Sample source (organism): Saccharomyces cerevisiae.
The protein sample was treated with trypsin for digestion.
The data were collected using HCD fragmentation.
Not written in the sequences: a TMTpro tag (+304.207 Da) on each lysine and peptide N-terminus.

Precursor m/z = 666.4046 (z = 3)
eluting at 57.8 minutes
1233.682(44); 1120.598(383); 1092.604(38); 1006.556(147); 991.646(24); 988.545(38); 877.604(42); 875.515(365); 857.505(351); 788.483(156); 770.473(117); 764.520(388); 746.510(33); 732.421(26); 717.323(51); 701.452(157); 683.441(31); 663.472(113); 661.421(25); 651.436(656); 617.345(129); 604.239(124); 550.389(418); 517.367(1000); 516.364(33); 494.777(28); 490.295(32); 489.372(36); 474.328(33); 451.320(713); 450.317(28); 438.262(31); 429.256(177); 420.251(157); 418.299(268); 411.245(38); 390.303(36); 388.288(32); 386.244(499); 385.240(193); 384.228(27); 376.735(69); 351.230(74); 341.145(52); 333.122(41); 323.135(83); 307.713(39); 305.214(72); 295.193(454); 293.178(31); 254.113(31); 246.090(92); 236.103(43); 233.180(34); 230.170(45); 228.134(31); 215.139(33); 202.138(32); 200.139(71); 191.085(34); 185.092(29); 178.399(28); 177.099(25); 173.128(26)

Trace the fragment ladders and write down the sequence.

Converting the precursor at m/z 666.4046 (3+) to neutral mass gives 1996.192 Da.

y ladder from the C-terminus, baseline water + proton = 19.018:
y1 451.320: +432.302 = K(+304.21)
y2 550.389: +99.069 = V
y3 651.436: +101.047 = T
y4 764.520: +113.084 = L/I
y5 877.604: +113.084 = L/I
y6 991.646: +114.042 = N
From the last y ion to the whole peptide (MH+): 1005.55 = an unresolved gap

b ladder (N-terminus first), start = proton (1.007):
b1 418.299: +417.292 = L/I with the terminal +304.21
b2 517.367: +99.068 = V
b4 701.452: +184.085 = a mass that would fit P + S
b5 788.483: +87.031 = S
b6 875.515: +87.032 = S
b7 1006.556: +131.041 = M
b8 1120.598: +114.042 = N
b9 1233.682: +113.084 = L/I

The steps fix LV[184.085]SSMNLLTVK, where a mass stands for residues that they leave open. Each L may be isoleucine.

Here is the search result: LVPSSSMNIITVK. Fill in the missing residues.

184.085 = PS (calculated 184.085)
The peptide's calculated mass is 1996.189 Da.

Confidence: almost certain, 99%
What each peak is:
- 451.320: y1 +K
- 550.389: y2 +V
- 651.436: y3 +T
- 764.520: y4 +I
- 877.604: y5 +I
- 991.646: y6 +N
- 418.299: b1 +L
- 517.367: b2 +V
- 701.452: b4 +PS
- 788.483: b5 +S
- 875.515: b6 +S
- 1006.556: b7 +M
- 1120.598: b8 +N
- 1233.682: b9 +I
- 746.510: y4-H2O
- 683.441: b4-H2O
- 770.473: b5-H2O
- 857.505: b6-H2O
- 988.545: b7-H2O
- 390.303: a1
- 489.372: a2
- 1092.604: a8
- 185.092: internal PS
- 200.139: internal NI-CO
- 215.139: internal IT
- 228.134: internal NI
- 246.090: internal MN
- 333.122: internal SMN
- 604.239: internal PSSSMN
- 305.214: intact tag